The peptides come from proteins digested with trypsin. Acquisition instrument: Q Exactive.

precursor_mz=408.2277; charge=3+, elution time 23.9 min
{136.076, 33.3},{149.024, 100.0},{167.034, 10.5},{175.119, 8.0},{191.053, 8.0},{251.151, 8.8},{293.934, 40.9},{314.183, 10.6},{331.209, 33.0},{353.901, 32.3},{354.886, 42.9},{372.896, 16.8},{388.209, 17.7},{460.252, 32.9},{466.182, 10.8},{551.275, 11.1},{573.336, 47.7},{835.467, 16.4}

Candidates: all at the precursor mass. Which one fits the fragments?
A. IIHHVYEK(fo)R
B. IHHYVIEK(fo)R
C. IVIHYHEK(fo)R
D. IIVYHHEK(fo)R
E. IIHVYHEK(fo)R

Candidate B: IHHYVIEK(fo)R.

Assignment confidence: fairly confident
Fragment matches:
m/z 136.08: imm(Y)
m/z 175.12: y1
m/z 251.15: b2
m/z 314.18: y2-NH3
m/z 331.21: y2
m/z 388.21: b3
m/z 460.25: y3
m/z 551.28: b4
m/z 573.34: y4
m/z 835.47: y6